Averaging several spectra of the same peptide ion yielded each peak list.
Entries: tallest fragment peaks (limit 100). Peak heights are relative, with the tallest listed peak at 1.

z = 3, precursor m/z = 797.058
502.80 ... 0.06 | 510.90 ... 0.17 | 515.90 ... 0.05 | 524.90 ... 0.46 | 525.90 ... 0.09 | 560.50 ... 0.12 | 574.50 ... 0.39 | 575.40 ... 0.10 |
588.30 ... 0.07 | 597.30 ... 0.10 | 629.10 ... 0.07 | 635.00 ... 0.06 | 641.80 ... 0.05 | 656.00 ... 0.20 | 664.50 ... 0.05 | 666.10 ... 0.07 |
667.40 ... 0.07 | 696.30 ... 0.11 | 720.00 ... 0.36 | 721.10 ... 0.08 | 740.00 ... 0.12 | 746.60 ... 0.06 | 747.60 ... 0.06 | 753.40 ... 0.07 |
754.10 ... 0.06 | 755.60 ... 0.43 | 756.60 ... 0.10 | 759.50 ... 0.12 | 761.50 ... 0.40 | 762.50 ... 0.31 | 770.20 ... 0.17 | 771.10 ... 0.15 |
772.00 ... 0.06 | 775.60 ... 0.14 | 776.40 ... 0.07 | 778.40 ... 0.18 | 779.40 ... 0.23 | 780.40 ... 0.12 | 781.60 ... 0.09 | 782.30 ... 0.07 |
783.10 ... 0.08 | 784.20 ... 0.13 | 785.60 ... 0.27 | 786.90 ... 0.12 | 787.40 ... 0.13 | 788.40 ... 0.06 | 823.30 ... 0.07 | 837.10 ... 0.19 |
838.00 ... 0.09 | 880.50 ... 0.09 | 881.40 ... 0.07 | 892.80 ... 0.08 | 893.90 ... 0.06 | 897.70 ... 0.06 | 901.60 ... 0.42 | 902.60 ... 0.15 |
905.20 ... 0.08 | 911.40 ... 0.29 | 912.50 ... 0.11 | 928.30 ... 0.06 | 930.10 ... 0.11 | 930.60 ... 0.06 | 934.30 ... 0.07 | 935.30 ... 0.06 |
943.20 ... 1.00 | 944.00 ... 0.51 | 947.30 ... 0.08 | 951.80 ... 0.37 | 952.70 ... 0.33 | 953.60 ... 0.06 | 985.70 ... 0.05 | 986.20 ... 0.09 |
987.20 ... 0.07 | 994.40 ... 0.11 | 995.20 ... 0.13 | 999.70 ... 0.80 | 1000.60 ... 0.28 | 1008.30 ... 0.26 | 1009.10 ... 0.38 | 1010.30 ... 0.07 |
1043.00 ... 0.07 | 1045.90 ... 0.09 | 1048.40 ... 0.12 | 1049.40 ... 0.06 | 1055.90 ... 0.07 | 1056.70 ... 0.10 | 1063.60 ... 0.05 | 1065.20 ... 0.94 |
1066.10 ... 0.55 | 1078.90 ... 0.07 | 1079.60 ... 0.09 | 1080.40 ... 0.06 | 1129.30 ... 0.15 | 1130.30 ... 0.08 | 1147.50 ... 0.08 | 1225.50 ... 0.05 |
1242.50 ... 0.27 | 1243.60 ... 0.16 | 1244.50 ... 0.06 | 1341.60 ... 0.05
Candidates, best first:
1. C[Pyro-carbamidomethyl]RAPEVSQHVYQAYETILKN	very strong, 99%
Modifications: cyclised carbamidomethylation on C1 | Matched intensity: 41% | Bonds covered: 13 of 19
Annotated peaks: 524.90 -> b9++; 574.50 -> b10++; 588.30 -> y5; 597.30 -> b5; 656.00 -> b11++; 696.30 -> b6; 720.00 -> b12++; 740.00 -> y12++; 755.60 -> b13++; 837.10 -> b14++; 880.50 -> y7; 881.40 -> y7 iso1; 901.60 -> b15++; 911.40 -> b8; 912.50 -> b8 iso1; 951.80 -> b16++ or y8; 999.70 -> b17-H2O++; 1045.90 -> y18++; 1048.40 -> b9; 1049.40 -> b9 iso1; 1065.20 -> b18++; 1079.60 -> y9; 1080.40 -> y9 iso1; 1129.30 -> b19++; 1147.50 -> b10; 1242.50 -> y10; 1243.60 -> y10 iso1; 1341.60 -> y11

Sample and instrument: The sample originates from Rattus norvegicus. Peptides were fragmented with CID. Fragment masses are of low resolution, good to about 0.5 m/z.